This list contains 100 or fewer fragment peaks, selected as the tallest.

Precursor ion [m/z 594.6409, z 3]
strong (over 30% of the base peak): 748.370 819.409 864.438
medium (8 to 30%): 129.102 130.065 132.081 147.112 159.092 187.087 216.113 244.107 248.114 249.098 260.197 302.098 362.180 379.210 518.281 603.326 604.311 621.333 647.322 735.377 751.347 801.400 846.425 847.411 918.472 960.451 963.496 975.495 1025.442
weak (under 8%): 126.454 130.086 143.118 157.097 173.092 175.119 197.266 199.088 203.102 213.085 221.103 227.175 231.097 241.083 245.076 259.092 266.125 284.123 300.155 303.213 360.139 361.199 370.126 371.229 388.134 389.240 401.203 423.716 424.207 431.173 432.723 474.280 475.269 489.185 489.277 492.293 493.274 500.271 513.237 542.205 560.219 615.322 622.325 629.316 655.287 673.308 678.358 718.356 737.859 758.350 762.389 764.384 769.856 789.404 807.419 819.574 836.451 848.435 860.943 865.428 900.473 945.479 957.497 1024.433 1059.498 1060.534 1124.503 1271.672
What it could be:
  QHILEWGVATEEELK - 99%
Modified residues: none; Calculated monoisotopic mass: 1780.8996 Da; Precursor mass error: +0.7 ppm; Bonds covered: 13 of 14; From protein: Pyruvate dehydrogenase E1 component subunit alpha, mitochondrial (SMACR_05316, A0A8S8ZWJ1); Organism: Sordaria macrospora; Precursor neutral mass: 1780.901 Da; Stretches of unproven order: Q1-H2
Interpreted peaks: y1 147.112; y2 260.197; y3 389.240; y4 518.281; y5 647.322; y6 748.370; y7 819.409; y8 918.472; y9 975.495; b2 266.125; b3 379.210; b4 492.293; b5 621.333; b6 807.419; b7 864.438; b7++ 432.723; b8 963.496; y1-H2O 129.102; y1-NH3 130.086; y3-H2O 371.229; y4-H2O 500.271; y5-H2O 629.316; y7-H2O 801.400; y7-H2O++ 401.203; y8-H2O 900.473; y9-H2O 957.497; b2-H2O 248.114; b2-NH3 249.098; b3-H2O 361.199; b3-NH3 362.180; b4-H2O 474.280; b4-NH3 475.269; b5-H2O 603.326; b5-NH3 604.311; b6-H2O 789.404; b7-H2O 846.425; b7-NH3 847.411; b7-H2O++ 423.716; b7-NH3++ 424.207; b8-H2O 945.479; int(GV) 157.097; int(AT) 173.092; int(TE-CO) 203.102; int(TE-H2O) 213.085; int(WG-CO) 216.113; int(IL) 227.175; int(TE) 231.097; int(EE-H2O) 241.083; int(WG) 244.107; int(EE) 259.092; int(TEE) 360.139; int(EEE-H2O) 370.126; int(EEE) 388.134; int(TEEE) 489.185; int(HILE) 493.274; W immonium 159.092

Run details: Species sampled: Sordaria macrospora. Experimental condition: strain: R19027 (wild type); genotype: wild type; genome: PRJNA391581; material: mycelium; time: 7 days; medium: BMM liquid medium; method: trypsin digestion, pH 8. Digestion protease: trypsin.